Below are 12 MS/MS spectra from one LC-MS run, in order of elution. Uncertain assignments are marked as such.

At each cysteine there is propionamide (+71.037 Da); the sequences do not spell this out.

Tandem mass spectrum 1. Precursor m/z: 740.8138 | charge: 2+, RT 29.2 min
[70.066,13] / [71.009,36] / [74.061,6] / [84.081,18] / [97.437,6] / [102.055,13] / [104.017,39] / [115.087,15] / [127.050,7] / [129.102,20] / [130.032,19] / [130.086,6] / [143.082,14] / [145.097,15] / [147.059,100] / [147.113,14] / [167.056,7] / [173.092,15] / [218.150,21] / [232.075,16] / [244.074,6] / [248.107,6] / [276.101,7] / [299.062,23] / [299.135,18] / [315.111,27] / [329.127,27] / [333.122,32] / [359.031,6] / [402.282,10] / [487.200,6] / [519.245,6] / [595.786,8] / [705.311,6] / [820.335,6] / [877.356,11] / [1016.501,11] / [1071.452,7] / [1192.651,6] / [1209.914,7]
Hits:
* ATCGTVGDDNEEAK: 90%
Modifications: only the fixed ones | Formula: C57H93N17O27S | Share of listed intensity explained: 38% | Species: Homo sapiens | Residues whose order the peaks leave open: A1-T2, C3-V6, D9-E12
Explained peaks:
imm(T)	74.061
imm(K-NH3)	84.081
imm(E)	102.055
y1-H2O+	129.102
y1-NH3+	130.086
a2+	145.097
y1+	147.113
b2+	173.092
y2+	218.150
int TCG-H2O	315.111
b3-H2O+	329.127
int TCG	333.122
b5-H2O+	487.200
y6+	705.311
y7+	820.335
y8+	877.356

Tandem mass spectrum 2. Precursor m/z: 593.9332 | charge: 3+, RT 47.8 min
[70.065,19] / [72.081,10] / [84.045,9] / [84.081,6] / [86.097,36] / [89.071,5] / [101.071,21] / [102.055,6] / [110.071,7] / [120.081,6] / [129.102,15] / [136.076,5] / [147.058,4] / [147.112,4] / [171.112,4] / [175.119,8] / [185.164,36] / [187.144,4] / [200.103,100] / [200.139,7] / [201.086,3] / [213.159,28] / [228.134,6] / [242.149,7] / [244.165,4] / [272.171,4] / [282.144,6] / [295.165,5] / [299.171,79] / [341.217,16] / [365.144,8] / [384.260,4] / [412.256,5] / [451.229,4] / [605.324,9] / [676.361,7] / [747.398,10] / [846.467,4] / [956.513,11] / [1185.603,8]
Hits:
* EDCSPADKPYIDEAR: 55%
* VGPEFEEDSENEQAAK as its M+1 isotope: 10%
Different peptides fit this precursor.
Explained peaks for the leading candidate:
imm(P)	70.065
imm(E-H2O)	84.045
imm(K-NH3)	84.081
imm(L/I)	86.097
a1+	102.055
imm(Y)	136.076
y1+	175.119
Further peaks fit a co-eluting peptide: VIQVAAGSSNLK/2 at m/z 593.84, with y1+ 147.112, b2+ 213.159, b3+ 341.217, y6+ 605.324, y7+ 676.361, y8+ 747.398, y9+ 846.467

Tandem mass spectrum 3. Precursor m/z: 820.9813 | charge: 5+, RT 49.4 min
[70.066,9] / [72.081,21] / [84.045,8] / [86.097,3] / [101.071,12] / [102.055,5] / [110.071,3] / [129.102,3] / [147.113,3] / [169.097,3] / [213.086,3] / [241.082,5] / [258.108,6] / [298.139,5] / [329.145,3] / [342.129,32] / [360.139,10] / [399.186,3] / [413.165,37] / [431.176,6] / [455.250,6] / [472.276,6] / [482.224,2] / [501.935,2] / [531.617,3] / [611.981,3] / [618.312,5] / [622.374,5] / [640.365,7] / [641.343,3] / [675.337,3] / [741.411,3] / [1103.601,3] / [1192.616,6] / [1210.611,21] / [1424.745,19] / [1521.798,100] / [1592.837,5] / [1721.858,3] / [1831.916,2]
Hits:
* (pyro)-QCGLHDGLQDTSQDKQDNDVQEAPPSHTAATHPPRPR: 60%
Explained peaks:
imm(P)	70.066
imm(V)	72.081
a1+	84.045
imm(L/I)	86.097
imm(Q)	101.071
imm(E)	102.055
imm(H)	110.071
int AP	169.097
int QE	258.108
int EAP	298.139
int NDV	329.145
b8-NH3++	431.176
y15+++	531.617
y5+	622.374
y10+	1103.601
y13+	1424.745
y14+	1521.798
y15+	1592.837
y16+	1721.858
y17-H2O+	1831.916

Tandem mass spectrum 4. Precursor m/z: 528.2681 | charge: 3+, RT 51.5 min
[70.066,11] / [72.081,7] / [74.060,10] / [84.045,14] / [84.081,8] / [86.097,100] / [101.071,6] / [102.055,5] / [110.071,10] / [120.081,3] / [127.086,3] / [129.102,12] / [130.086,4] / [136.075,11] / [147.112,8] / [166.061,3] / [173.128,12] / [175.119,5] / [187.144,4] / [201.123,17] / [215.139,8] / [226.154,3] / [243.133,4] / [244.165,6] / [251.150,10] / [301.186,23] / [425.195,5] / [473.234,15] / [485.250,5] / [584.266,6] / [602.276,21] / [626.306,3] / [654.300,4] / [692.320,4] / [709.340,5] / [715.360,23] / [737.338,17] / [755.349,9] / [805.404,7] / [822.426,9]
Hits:
* IHCTQTLLEGDGPK: 99%
Modifications: only the fixed ones | Formula: C67H111N19O23S | Share of listed intensity explained: 79% | Species: Homo sapiens | Residues whose order the peaks leave open: I1-H2, T4-Q5, G10-D11
Explained peaks:
imm(P)	70.066
y1++	74.060
imm(E-H2O)	84.045
imm(K-NH3)	84.081
imm(L/I)	86.097
imm(Q)	101.071
imm(E)	102.055
imm(H)	110.071
y1-H2O+	129.102
y1-NH3+	130.086
y1+	147.112
int TL-CO	187.144
int TL	215.139
y2-H2O+	226.154
int LE	243.133
y2+	244.165
b2+	251.150
y3+	301.186
b3+	425.195
y5+	473.234
y6-H2O+	584.266
y6+	602.276
a5+	626.306
b5+	654.300
y7+	715.360
b6-H2O+	737.338
b6+	755.349

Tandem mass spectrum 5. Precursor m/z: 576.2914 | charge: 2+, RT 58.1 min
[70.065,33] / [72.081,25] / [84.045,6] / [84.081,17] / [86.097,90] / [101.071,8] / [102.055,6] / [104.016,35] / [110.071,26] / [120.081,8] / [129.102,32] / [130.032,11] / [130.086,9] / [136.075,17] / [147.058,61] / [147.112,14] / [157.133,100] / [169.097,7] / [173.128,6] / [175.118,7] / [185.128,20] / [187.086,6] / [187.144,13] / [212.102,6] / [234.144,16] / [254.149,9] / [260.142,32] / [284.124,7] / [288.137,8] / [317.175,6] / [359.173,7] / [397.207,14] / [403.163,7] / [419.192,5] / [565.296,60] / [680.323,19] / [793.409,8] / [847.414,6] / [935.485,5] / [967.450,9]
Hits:
* AICIDPAYSK: 99%
Modifications: only the fixed ones | Formula: C51H82N12O16S | Share of listed intensity explained: 68% | Species: Homo sapiens | Residues whose order the peaks leave open: A1-I2, P6-A7
Explained peaks:
imm(P)	70.065
imm(K-NH3)	84.081
imm(L/I)	86.097
y1-H2O+	129.102
y1-NH3+	130.086
imm(Y)	136.075
y1+	147.112
a2+	157.133
int PA	169.097
b2+	185.128
y2+	234.144
int IC-CO	260.142
int DPA	284.124
int IC	288.137
b3+	359.173
y3+	397.207
int CID	403.163
int PAYS	419.192
y5+	565.296
y6+	680.323
y7+	793.409
y8+	967.450

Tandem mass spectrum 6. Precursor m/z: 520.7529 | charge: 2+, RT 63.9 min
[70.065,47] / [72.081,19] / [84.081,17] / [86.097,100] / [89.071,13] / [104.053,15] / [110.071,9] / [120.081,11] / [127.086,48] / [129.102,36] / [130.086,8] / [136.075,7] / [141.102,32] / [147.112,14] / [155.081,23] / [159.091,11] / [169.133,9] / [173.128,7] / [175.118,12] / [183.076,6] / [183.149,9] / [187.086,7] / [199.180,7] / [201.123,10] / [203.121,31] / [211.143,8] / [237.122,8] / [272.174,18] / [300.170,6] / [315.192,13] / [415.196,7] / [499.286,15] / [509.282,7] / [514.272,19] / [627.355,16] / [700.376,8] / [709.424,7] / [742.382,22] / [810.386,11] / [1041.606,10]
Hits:
* MVSCNIFR: 90%
Modifications: only the fixed ones | Formula: C44H73N13O12S2 | Share of listed intensity explained: 29% | Species: Homo sapiens | Residues whose order the peaks leave open: M1-V2, S3-F7
Explained peaks:
imm(V)	72.081
imm(L/I)	86.097
imm(M)	104.053
imm(F)	120.081
y1+	175.118
a2+	203.121
y6+	810.386
Further peaks fit a co-eluting peptide: LWDIGGQPR/2 at m/z 521.28, with y2+ 272.174, b2+ 300.170, b3+ 415.196, y5+ 514.272, y6+ 627.355, y7+ 742.382

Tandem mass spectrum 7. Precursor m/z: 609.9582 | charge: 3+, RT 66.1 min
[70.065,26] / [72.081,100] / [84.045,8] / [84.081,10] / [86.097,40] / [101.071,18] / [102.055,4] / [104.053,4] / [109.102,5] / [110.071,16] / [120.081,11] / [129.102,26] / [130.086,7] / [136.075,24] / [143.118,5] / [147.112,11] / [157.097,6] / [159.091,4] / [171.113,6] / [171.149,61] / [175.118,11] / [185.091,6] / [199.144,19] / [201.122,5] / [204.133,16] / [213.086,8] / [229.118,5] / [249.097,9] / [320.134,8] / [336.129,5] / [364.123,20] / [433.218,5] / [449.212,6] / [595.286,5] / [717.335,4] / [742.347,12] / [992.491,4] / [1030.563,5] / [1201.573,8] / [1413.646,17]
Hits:
* VVESPDFSKDEDYLGK: 90%
Modifications: none | Formula: C81H122N18O30 | Share of listed intensity explained: 75% | Species: Homo sapiens | Residues whose order the peaks leave open: E3-S4, P5-D6, F7-L14
Explained peaks:
imm(P)	70.065
imm(V)	72.081
imm(E-H2O)	84.045
imm(K-NH3)	84.081
imm(L/I)	86.097
imm(E)	102.055
imm(F)	120.081
y1-H2O+	129.102
y1-NH3+	130.086
imm(Y)	136.075
int LG-CO	143.118
y1+	147.112
int SP-CO	157.097
int LG	171.113
a2+	171.149
int SP	185.091
b2+	199.144
int VE-CO	201.122
y2+	204.133
int PD	213.086
int VE	229.118
y10+	1201.573
y12+	1413.646

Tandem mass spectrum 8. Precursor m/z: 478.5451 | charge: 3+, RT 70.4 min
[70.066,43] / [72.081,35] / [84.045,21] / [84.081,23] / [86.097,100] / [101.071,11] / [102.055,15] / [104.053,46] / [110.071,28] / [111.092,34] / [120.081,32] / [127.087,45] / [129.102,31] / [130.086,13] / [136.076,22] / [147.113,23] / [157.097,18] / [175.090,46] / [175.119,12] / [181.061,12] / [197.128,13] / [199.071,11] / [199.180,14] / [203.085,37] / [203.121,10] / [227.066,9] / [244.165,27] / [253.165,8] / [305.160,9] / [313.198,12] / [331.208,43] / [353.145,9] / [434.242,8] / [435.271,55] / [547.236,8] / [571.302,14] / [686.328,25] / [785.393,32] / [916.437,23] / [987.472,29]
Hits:
* EDAMAMVDHCLK: 99%
Modifications: only the fixed ones | Formula: C58H96N16O20S3 | Share of listed intensity explained: 47% | Species: Homo sapiens | Residues whose order the peaks leave open: E1-M4, C10-L11
Explained peaks:
imm(V)	72.081
imm(E-H2O)	84.045
imm(K-NH3)	84.081
imm(L/I)	86.097
a1+	102.055
imm(M)	104.053
imm(H)	110.071
y1-H2O+	129.102
y1-NH3+	130.086
y1+	147.113
b2-H2O+	227.066
y3+	434.242
y4+	571.302
y5+	686.328
y6+	785.393
y7+	916.437
y8+	987.472

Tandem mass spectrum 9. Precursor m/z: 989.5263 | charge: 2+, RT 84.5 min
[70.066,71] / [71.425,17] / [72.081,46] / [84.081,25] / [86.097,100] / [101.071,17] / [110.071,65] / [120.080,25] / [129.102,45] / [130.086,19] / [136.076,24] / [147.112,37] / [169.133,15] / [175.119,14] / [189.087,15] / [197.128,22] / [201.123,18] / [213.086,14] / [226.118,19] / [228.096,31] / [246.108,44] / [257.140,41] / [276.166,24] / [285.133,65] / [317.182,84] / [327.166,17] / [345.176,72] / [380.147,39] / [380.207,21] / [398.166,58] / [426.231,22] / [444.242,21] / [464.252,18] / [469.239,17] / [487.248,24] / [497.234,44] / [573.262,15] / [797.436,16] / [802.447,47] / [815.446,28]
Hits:
* TSGVVTSCTGVLPQLSMVK: 90%
Modifications: only the fixed ones | Formula: C84H148N22O28S2 | Share of listed intensity explained: 57% | Species: Homo sapiens | Residues whose order the peaks leave open: T1-S2, T6-L12, P13-L15, S16-V18
Explained peaks:
imm(P)	70.066
imm(V)	72.081
imm(K-NH3)	84.081
imm(L/I)	86.097
imm(Q)	101.071
y1-H2O+	129.102
y1-NH3+	130.086
y1+	147.112
b2+	189.087
int VT	201.123
int PQ	226.118
b3-H2O+	228.096
b3+	246.108
a4+	317.182
b4-H2O+	327.166
b4+	345.176
b5-H2O+	426.231
b5+	444.242
y4+	464.252
y7+	802.447

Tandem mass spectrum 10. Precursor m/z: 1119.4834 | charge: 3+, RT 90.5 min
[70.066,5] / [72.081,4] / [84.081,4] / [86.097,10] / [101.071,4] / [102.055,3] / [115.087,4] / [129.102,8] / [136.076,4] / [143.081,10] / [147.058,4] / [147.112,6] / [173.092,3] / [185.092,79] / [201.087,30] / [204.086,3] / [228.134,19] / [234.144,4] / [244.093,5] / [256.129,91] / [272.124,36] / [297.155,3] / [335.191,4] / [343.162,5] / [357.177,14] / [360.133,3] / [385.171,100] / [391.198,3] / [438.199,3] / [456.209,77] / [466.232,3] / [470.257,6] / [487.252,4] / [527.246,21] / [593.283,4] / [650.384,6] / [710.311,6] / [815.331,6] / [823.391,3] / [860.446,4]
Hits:
* (ac)-AAAEAANCIMEVSCGQAESSEKPNAEDMTSK: 90%
Modifications: acetylation on the N-terminus | Formula: C133H218N38O55S4 | Share of listed intensity explained: 91% | Residues whose order the peaks leave open: A1-A2, N7-C8, I9-D27
Explained peaks:
imm(P)	70.066
imm(V)	72.081
imm(K-NH3)	84.081
imm(L/I)	86.097
imm(Q)	101.071
imm(E)	102.055
int AA-CO	115.087
y1-H2O+	129.102
int AA	143.081
y1+	147.112
int AE-CO	173.092
b2+	185.092
int AE	201.087
a3+	228.134
y2+	234.144
b3+	256.129
int AAE	272.124
y3+	335.191
int AAEA	343.162
a4+	357.177
int ANC	360.133
b4+	385.171
b5-H2O+	438.199
b5+	456.209
y4+	466.232
b6+	527.246
b8+	815.331

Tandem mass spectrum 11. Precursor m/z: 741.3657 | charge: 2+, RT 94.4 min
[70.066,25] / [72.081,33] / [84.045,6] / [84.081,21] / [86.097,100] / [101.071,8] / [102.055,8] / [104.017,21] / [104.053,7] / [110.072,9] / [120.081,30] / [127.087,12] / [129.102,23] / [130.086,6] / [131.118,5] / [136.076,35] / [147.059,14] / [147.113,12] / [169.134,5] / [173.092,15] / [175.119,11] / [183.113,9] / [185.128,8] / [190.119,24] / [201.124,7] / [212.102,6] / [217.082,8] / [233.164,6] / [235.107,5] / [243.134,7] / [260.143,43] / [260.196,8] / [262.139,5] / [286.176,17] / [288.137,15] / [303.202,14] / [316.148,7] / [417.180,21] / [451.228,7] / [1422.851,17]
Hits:
* CLELFTELAEDK: 90%
Modifications: only the fixed ones | Formula: C65H104N14O23S | Share of listed intensity explained: 47% | Species: Homo sapiens | Residues whose order the peaks leave open: C1-L2, L4-E10
Explained peaks:
imm(E-H2O)	84.045
imm(K-NH3)	84.081
imm(L/I)	86.097
imm(E)	102.055
imm(F)	120.081
y1-H2O+	129.102
y1-NH3+	130.086
a1+	147.059
y1+	147.113
a2+	260.143
y2+	262.139
b2+	288.137
b3+	417.180

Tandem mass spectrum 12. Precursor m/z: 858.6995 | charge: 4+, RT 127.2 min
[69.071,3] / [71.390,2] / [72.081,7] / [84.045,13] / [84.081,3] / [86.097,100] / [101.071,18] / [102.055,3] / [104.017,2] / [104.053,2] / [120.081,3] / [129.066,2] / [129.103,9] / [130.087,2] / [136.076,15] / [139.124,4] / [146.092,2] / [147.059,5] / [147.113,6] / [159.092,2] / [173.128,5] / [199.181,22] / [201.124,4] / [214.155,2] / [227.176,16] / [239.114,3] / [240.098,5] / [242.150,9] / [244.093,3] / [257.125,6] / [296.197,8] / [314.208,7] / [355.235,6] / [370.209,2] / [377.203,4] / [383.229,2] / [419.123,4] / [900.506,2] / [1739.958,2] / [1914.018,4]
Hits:
* ILQMEEEYIQQLCEDIIQLKPDVVITEK: 90%
Modifications: only the fixed ones | Formula: C152H251N35O50S2 | Share of listed intensity explained: 85% | Species: Homo sapiens | Residues whose order the peaks leave open: M4-L12, C13-K20, P21-I25, T26-E27
Explained peaks:
imm(V)	72.081
imm(E-H2O)	84.045
imm(K-NH3)	84.081
imm(L/I)	86.097
imm(Q)	101.071
imm(E)	102.055
imm(M)	104.053
y1-H2O+	129.103
y1-NH3+	130.087
imm(Y)	136.076
y1+	147.113
a2+	199.181
int LQ-CO	214.155
b2+	227.176
int LQ	242.150
int QQ	257.125
int VIT-H2O	296.197
int VIT	314.208
b3+	355.235
int IQQ	370.209
y3+	377.203
int CED	419.123
y8+	900.506
y16+	1914.018

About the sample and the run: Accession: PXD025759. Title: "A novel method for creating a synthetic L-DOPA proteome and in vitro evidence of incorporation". Origin (species): Homo sapiens. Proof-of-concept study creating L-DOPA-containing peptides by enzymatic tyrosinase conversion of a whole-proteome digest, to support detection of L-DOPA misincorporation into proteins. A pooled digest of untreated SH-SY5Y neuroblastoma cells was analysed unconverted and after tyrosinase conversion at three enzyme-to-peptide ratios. Sample conditions: strain: SH-SY5Y; material: cell lysate tryptic digest (pooled, untreated cells); treatment: none (unconverted control digest); dose: none. Digest: trypsin. The peptides were measured on Q Exactive.